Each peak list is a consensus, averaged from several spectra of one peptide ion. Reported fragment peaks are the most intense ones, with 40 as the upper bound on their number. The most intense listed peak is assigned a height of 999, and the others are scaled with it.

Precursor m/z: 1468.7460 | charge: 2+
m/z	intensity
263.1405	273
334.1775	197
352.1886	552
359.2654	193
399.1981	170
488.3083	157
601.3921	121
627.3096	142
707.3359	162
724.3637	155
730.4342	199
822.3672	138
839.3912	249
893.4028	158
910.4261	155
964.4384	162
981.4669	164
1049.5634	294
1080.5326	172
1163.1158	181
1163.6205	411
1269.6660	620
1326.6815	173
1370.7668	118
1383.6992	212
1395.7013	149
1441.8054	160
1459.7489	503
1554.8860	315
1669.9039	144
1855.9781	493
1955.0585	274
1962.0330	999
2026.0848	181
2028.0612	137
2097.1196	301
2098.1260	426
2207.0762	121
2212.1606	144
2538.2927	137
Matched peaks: 359.27 y3+ +LVK | 488.31 y4+ +E | 601.39 y5+ +L | 730.43 y6+ +E | 1370.77 y11+ | 1441.81 y12+ +A | 1554.89 y13+ +L | 1669.90 y14+ +D | 1855.98 y16+ +GE | 1955.06 y17+ +V | 2026.08 y18+ +A | 2097.12 y19+ +A | 2212.16 y20+ +D | 1163.12 y21++ +L | 1383.70 y25++ | 2207.08 b21+ | 1395.70 b26++ | 707.34 b7-H2O+ | 822.37 b8-H2O+ | 893.40 b9-H2O+ | 964.44 b10-H2O+ | 1459.75 parent-H2O++ | 1163.62 y21++ isotope | 2098.13 y19+ isotope
Assignment: GLN(deam)NPDLDAAVGEDLAQQLRDELELVK (tentative) / GLNN(deam)PDLDAAVGEDLAQQLRDELELVK (tentative)
The site of the modification is ambiguous.

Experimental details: The sample was obtained from Escherichia coli. The fragments were produced by HCD.